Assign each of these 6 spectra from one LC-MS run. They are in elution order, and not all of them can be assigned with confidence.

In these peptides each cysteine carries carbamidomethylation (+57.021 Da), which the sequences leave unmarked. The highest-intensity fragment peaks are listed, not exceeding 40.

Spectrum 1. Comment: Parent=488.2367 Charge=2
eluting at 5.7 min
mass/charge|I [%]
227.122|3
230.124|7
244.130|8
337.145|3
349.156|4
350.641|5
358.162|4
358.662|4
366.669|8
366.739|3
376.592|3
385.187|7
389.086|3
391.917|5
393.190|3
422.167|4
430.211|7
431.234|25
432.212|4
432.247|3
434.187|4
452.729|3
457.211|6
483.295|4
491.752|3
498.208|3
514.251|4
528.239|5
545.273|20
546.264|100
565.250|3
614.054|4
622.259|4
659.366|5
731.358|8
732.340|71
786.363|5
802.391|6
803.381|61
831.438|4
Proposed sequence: TAAWN[+0.9840]GAQR (confidence 95%)
Calculated mass: 974.4570 Da | Bond coverage: 4 of 8 | Protein match: Beta-xylanase (Cthe_0912, A3DDW7) | Residues: 608-616 | Taxon: Acetivibrio thermocellus
Identified fragments:
244.130 b3
358.162 y6-NH3^2
366.669 y6^2
430.211 b4
431.234 y4
546.264 y5
732.340 y6
786.363 y7-NH3
803.381 y7

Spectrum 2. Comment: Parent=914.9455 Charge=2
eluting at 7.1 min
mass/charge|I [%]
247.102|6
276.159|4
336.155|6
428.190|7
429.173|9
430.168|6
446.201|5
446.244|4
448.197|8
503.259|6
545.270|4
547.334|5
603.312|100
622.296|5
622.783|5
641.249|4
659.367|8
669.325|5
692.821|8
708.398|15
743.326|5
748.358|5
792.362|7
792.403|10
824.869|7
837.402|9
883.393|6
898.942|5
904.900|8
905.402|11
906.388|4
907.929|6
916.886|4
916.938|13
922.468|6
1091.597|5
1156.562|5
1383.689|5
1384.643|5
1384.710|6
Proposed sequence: IPQSENPATAFQVQANN (confidence 90%)
Calculated mass: 1827.8751 Da | Bond coverage: 6 of 16 | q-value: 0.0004 | Protein match: Endo-1,4-beta-xylanase Z (xynZ, P10478) | Residues: 759-775 | Taxon: Acetivibrio thermocellus
Identified fragments:
247.102 y2
428.190 y4-H2O
429.173 y4-NH3
446.201 y4
545.270 y5
669.325 b6
748.358 b7-H2O
837.402 b8
1156.562 b11
1383.689 b13

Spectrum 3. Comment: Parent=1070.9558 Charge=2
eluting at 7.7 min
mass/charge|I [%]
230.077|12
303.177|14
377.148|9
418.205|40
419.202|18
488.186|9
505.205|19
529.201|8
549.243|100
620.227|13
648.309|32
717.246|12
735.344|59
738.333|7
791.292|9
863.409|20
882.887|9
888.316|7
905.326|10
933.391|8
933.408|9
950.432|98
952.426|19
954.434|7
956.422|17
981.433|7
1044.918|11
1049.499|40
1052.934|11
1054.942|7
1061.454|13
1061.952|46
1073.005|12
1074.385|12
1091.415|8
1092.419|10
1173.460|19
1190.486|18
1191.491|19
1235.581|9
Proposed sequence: DNFQDNGNWVSQSVMDQR selected as M+1 (confidence 60%) or DNFQDN[+0.9840]GNWVSQSVMDQR (confidence 20%) or DNFQDNGN[+0.9840]WVSQSVMDQR (confidence 10%)
Protein match: Beta-xylanase (Cthe_0912, A3DDW7) | Residues: 291-308 | Taxon: Acetivibrio thermocellus
Identified fragments for the leading candidate:
230.077 b2
303.177 y2
377.148 b3
418.205 y3
505.205 b4
549.243 y4
620.227 b5
648.309 y5
717.246 b6-NH3
735.344 y6
791.292 b7
863.409 y7
888.316 b8-NH3
905.326 b8
933.408 y8-NH3
950.432 y8
1049.499 y9
1061.454 p-H2O^2
1061.952 p-NH3^2
1074.385 b9-NH3
1091.415 b9
1092.419 b9+i
1173.460 b10-NH3
1190.486 b10
1191.491 b10+i
1235.581 y10

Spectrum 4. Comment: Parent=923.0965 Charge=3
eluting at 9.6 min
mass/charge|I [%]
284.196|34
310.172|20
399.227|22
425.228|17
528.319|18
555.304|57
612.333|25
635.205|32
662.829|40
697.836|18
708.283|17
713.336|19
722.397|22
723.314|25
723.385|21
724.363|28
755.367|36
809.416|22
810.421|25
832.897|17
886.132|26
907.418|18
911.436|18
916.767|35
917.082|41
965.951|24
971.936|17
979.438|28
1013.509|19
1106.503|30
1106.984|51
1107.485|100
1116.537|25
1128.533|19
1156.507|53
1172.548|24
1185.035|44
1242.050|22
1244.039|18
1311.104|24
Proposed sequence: GLLDGVGMQSHINADMN[+0.9840]GFSGIQNYK (confidence 95%)
Calculated mass: 2766.2742 Da | Bond coverage: 13 of 25 | Protein match: Beta-xylanase (Cthe_0912, A3DDW7) | Residues: 418-443 | Taxon: Acetivibrio thermocellus
Identified fragments:
284.196 b3
310.172 y2
399.227 b4
555.304 b6
612.333 b7
722.397 y6
723.314 y13^2
809.416 y7
917.082 p-H2O^3
1013.509 y9
1106.984 y20^2
1107.485 y20^2+i
1128.533 y10
1156.507 y21^2
1172.548 b23^2
1185.035 y22^2
1311.104 b25^2

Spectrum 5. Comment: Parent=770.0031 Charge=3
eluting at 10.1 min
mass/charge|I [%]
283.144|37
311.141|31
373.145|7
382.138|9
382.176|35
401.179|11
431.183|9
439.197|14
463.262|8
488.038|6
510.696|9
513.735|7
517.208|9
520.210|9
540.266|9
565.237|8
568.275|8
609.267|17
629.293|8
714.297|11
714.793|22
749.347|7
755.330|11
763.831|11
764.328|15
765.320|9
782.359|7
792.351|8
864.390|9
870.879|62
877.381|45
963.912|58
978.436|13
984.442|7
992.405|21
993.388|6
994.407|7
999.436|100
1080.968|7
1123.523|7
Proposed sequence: FYAWDVVNEAVDPNTSDGMR and a sodium ion in place of a proton (+21.982 Da), position not fixed by the fragments (confidence 40%)
Identified fragments:
283.144 a2
311.141 b2
382.176 b3
401.179 WDV internal
439.197 y8^2
565.237 y5
714.297 y13^2
763.831 y14^2
764.328 p-NH3^3
782.359 b6
870.879 y16^2
877.381 y8
963.912 y17^2
978.436 b8-NH3
992.405 y9
999.436 y18^2
1080.968 y19^2

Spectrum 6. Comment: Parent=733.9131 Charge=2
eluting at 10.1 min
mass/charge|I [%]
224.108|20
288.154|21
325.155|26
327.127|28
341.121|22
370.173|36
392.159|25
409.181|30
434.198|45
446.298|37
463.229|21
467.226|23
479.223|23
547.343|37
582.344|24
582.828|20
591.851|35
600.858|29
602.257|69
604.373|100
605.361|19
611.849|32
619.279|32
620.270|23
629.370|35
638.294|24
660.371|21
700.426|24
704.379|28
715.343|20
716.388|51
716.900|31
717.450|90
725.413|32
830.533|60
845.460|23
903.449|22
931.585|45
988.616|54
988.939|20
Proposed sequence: LNGPN[-17.0265]GTLIGTLSVK (confidence 60%) or LN[-17.0265]GPNGTLIGTLSVK (confidence 10%)
Identified fragments for the leading candidate:
446.298 y4
479.223 b5
547.343 y5
582.828 y12-H2O^2
591.851 y12^2
604.373 y6
611.849 y13-NH3^2
619.279 b7-H2O
620.270 b7-NH3
700.426 y7-NH3
717.450 y7
725.413 p-NH3^2
830.533 y8
845.460 b9-H2O
903.449 b10-NH3
931.585 y9
988.616 y10

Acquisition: The origin of the sample is Acetivibrio thermocellus DSM 2360. Activity-based probe pull-down of xylanases from Clostridium thermocellum secretome grown on cellobiose. Secretomes were reacted with biotinylated probes 1-6-Bio or DMSO control, enriched on streptavidin beads and analysed by quantitative proteomics. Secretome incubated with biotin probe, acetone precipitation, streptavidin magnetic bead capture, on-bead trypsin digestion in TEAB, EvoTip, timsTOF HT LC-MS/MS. Experimental condition: strain: DSM 2360; material: secretome; medium: MTC medium with cellobiose. The peptides result from digestion with trypsin. Mass spectrometer: timsTOF HT.